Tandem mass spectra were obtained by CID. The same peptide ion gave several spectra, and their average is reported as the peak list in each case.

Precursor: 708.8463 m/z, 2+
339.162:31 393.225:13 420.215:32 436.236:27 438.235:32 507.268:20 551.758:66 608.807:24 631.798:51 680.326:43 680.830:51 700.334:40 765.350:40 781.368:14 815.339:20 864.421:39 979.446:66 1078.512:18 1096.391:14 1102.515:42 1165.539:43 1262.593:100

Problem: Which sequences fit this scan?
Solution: GPPSVDVEEASTTK - 0.99

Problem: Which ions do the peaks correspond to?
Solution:
- 339.162: b4
- 420.215: b5-H2O
- 436.236: y4
- 438.235: b5
- 507.268: y5
- 631.798: y12 2+
- 680.326: y13 2+
- 680.830: y13 2+ isotope
- 700.334: precursor-NH3 2+
- 765.350: y7
- 781.368: b8
- 864.421: y8
- 979.446: y9
- 1078.512: y10
- 1165.539: y11
- 1262.593: y12

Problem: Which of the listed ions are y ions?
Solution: y4, y5, y7, y8, y9, y10, y11, y12 and y13.

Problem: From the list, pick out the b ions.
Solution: b4, b5 and b8.

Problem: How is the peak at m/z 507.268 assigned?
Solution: m/z 507.268 represents y5, namely the last 5 residues (ASTTK), charge 1+.